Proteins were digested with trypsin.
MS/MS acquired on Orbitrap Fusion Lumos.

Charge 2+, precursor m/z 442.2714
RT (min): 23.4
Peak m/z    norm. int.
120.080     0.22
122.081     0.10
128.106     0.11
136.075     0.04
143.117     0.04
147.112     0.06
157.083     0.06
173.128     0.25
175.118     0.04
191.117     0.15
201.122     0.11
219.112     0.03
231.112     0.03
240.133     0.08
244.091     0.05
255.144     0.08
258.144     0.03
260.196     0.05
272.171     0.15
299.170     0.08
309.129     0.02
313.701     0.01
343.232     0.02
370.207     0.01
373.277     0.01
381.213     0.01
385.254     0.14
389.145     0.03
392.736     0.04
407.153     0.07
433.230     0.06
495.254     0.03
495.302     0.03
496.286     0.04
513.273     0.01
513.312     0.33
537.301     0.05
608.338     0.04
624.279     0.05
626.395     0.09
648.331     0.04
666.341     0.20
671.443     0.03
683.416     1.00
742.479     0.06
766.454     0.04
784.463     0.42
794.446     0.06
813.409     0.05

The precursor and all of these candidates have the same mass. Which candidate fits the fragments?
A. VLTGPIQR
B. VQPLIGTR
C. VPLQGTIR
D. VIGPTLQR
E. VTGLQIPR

E: VTGLQIPR.

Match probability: 99%
Annotated peaks:
| m/z | ion |
|---|---|
| 173.128 | a_2 |
| 175.118 | y_1 |
| 201.122 | b_2 |
| 240.133 | b_3-H2O |
| 255.144 | y_2-NH3 |
| 258.144 | b_3 |
| 272.171 | y_2 |
| 299.170 | internal GLQ |
| 313.701 | y_5 2+ |
| 385.254 | y_3 |
| 392.736 | y_7 2+ |
| 495.302 | y_4-H2O |
| 496.286 | y_4-NH3 |
| 513.312 | y_4 |
| 626.395 | y_5 |
| 683.416 | y_6 |
| 766.454 | y_7-H2O |
| 784.463 | y_7 |